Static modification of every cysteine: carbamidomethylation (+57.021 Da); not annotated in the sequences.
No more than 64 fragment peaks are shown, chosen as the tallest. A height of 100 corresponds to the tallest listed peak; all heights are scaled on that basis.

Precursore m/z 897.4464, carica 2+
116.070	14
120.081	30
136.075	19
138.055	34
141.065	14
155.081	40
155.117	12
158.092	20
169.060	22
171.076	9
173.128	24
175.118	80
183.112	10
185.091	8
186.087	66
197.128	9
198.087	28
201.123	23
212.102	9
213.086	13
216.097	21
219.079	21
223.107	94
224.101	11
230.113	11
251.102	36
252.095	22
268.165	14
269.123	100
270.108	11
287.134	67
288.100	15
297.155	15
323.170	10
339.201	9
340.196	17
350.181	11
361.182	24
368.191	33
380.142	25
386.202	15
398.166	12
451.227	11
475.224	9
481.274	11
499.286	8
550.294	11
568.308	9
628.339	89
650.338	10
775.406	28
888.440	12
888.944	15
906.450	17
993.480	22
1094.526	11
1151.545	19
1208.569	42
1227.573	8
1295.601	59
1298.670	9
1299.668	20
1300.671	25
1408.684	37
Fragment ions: {"120.081": "imm F", "155.081": "int PG", "158.092": "a2", "169.060": "b2-NH3", "173.128": "int TV-CO", "175.118": "y1", "183.112": "int TV-H2O", "186.087": "b2", "198.087": "int NT-H2O", "201.123": "int TV", "216.097": "int NT", "219.079": "int SM", "268.165": "int PGI", "269.123": "b3-H2O", "270.108": "b3-NH3", "287.134": "b3", "339.201": "int PGIA", "361.182": "y3", "368.191": "b4-H2O", "386.202": "b4", "481.274": "b5-H2O", "499.286": "b5", "568.308": "b6-H2O", "628.339": "y6", "775.406": "y7", "888.440": "b10", "906.450": "y8", "993.480": "y9", "1094.526": "y10", "1151.545": "y11", "1208.569": "y12", "1295.601": "y13", "1408.684": "y14"}
Putative peptide: ANTVLSGGTSMFPGIADR
ID confidence: firm, 99%
PTMs: none; Elemental formula: C76H124N22O26S; Monoisotopic mass: 1792.8778 Da; Error: +0.3 ppm; Organism: Brugia malayi; Measured neutral mass: 1792.878 Da; Order taken from the database: A1-N2, P13-I15, A16-D17

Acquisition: Origin (species): Brugia malayi. Sample details: material: microfilariae; time: microfilariae; treatment: PNGase F deglycosylation in 18O water; extract: total tryptic peptides (no enrichment). Proteins were cut into peptides with trypsin. Instrument and fragmentation method: Q Exactive, HCD.